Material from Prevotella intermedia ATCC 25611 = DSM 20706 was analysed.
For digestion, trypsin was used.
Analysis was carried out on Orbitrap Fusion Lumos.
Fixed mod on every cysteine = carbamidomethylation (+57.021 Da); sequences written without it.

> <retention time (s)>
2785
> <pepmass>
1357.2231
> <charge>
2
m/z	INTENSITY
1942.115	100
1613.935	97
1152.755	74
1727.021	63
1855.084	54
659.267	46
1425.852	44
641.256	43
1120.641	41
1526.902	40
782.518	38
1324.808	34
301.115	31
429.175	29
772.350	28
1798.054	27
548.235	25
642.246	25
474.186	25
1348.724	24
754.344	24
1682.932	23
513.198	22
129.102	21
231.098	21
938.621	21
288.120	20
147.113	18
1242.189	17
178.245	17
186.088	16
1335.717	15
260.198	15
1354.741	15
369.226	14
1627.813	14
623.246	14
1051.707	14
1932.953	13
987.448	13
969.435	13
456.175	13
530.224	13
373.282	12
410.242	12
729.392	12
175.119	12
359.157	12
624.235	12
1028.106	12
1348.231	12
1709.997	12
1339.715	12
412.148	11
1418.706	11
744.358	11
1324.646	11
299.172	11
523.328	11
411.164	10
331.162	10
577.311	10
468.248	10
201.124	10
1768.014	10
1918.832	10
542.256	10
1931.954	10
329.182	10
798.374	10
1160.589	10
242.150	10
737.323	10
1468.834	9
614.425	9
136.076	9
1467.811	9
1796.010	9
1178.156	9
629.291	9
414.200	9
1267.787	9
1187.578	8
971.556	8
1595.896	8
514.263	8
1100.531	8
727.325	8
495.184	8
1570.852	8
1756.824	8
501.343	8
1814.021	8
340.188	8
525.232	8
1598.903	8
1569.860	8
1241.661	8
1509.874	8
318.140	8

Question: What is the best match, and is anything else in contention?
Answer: {"TEGADGQISGALSTTGDTLRPALQIIK": "99%"}

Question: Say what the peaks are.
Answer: 1942.115: y19; 1613.935: y15; 1152.755: y10; 1727.021: y16; 1855.084: y18; 659.267: b7; 1425.852: y13; 641.256: b7-H2O; 1120.641: y22++; 1526.902: y14; 782.518: y7; 1324.808: y12; 301.115: int. DGQ; 772.350: b8; 1798.054: y17; 642.246: b7-NH3; 474.186: b5; 1348.724: parent-NH3++; 754.344: b8-H2O; 513.198: b6-H2O; 129.102: y1-H2O; 231.098: b2; 938.621: y8; 288.120: b3; 147.113: y1; 1242.189: y25++; 186.088: int. GQ; 260.198: y2; 1051.707: y9; 1932.953: b20 M+1; 987.448: b11; 969.435: b11-H2O; 456.175: b5-H2O; 373.282: y3; 410.242: int. PALQ; 359.157: b4; 1028.106: y20++; 1348.231: parent-H2O++; 1709.997: y16-NH3; 744.358: a8; 299.172: int. GQI; 523.328: int. PALQI; 331.162: a4; 201.124: int. IS; 1931.954: b20; 329.182: int. QIS; 242.150: int. QI; 614.425: y5; 1178.156: y23++; 414.200: int. DGQI; 1267.787: y11; 1187.578: b13; 971.556: y19++; 1595.896: y15-H2O; 1100.531: b12; 501.343: y4; 1509.874: y14-NH3

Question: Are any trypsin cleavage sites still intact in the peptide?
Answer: There are none.

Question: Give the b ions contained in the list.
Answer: b2, b3, b4, b5, b7, b8, b11, b12, b13 and b20.